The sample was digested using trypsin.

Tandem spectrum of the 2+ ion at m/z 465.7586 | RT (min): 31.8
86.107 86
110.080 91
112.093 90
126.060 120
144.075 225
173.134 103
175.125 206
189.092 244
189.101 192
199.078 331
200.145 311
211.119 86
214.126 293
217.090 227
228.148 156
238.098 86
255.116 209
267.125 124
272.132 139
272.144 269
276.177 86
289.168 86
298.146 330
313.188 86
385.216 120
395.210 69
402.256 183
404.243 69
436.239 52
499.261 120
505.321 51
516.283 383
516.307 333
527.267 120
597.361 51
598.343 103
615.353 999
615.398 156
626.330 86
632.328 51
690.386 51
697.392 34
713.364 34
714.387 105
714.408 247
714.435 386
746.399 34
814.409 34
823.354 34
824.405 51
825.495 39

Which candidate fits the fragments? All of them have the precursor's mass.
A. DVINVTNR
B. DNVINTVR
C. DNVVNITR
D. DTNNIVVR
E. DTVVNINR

Answer: E, DTVVNINR. Matches among the b and y ions: 1 for A, 0 for B, 0 for C, 1 for D and 4 for E.

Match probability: 95%
Ions assigned: 272.132: y2-NH3, 289.168: y2, 298.146: b3-H2O, 313.188: int(VVN), 385.216: y3-NH3, 499.261: y4-NH3, 516.283: y4, 615.353: y5, 697.392: y6-NH3, 714.435: y6